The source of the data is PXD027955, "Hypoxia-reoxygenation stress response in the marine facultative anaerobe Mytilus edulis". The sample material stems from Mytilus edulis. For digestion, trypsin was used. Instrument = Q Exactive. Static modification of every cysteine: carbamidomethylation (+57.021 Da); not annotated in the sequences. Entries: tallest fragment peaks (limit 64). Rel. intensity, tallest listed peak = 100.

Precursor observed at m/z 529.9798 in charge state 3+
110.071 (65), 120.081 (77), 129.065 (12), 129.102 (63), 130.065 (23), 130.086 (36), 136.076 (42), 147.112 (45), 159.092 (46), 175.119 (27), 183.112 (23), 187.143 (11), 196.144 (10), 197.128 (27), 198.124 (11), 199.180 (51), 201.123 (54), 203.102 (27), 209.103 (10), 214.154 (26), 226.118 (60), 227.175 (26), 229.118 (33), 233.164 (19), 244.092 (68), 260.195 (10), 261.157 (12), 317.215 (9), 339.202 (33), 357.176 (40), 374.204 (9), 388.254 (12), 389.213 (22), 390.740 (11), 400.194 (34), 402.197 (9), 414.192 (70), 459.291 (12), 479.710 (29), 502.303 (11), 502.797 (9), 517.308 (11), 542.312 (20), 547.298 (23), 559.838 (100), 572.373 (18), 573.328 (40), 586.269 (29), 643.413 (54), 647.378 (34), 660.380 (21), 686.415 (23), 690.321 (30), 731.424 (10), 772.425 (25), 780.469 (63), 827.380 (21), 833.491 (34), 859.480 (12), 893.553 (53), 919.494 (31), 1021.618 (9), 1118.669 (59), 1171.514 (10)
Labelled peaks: 147.112 (y1), 260.195 (y2), 317.215 (y3), 388.254 (y4), 459.291 (y5), 572.373 (y6), 643.413 (y7), 780.469 (y8), 390.740 (y8(2+)), 893.553 (y9), 1021.618 (y10), 1118.669 (y11), 559.838 (y11(2+)), 229.118 (b2), 357.176 (b3), 129.102 (y1-H2O), 130.086 (y1-NH3), 502.797 (y10-NH3(2+)), 201.123 (a2), 339.202 (int(QLP)), 547.298 (int(PQLHA)), 660.380 (int(PQLHAL)), 110.071 (Imm-H)
Interpretation: LDQLPQLHALAAGLK 99%
PTMs: none | Elemental formula: C72H122N20O20 | Theoretical neutral mass: 1586.9144 Da | Precursor mass error: +2.0 ppm | Bonds covered: 13 of 14 | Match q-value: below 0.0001 | Protein match: E1.3.3.6 (MEDL_12348, A0A8S3QSF4) | Position in protein: 804-818 | Protein's organism: Mytilus edulis | Order taken from the database: L1-D2